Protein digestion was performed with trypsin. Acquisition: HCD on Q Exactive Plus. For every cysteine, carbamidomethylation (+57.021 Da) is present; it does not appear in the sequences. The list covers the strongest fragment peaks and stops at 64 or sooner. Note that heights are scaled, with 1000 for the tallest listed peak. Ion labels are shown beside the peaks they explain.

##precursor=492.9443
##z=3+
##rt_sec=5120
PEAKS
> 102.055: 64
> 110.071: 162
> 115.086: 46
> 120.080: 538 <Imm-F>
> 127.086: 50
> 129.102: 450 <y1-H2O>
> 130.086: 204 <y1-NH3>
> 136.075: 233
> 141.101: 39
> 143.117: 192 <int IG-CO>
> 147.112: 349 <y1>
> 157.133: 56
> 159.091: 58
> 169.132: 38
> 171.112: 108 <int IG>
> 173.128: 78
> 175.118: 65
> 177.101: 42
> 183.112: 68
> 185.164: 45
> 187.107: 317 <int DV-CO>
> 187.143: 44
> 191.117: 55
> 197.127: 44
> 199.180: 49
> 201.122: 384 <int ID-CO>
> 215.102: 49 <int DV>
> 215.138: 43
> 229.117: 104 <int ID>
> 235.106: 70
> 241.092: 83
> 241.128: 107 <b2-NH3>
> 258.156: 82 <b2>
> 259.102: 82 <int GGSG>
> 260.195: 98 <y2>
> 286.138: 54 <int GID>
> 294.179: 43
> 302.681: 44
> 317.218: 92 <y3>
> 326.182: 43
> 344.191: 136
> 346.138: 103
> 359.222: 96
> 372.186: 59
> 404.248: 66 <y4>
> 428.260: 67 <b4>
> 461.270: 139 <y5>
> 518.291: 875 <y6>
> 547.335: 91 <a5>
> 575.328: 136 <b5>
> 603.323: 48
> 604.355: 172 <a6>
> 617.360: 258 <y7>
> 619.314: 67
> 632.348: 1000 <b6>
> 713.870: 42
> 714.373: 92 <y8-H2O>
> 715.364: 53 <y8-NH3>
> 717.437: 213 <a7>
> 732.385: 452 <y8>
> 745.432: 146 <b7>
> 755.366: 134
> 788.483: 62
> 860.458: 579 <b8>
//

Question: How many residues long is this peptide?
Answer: 15 residues.

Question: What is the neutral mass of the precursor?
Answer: (m/z − 1.00728) × 3 = 1475.811 Da.

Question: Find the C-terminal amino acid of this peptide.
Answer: Lysine (K)

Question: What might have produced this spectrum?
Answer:
1. TRIGFGIDVGGSGIK - 0.99

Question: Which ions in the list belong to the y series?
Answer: y1, y2, y3, y4, y5, y6, y7 and y8.

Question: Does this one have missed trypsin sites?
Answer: 1 in total, after R2.

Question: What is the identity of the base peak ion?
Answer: At m/z 632.348: b6, corresponding to the first 6 residues (TRIGFG), charge 1+.

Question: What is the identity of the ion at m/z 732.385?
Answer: The peak at m/z 732.385 is the ion y8, which here means the last 8 residues (DVGGSGIK), charge 1+.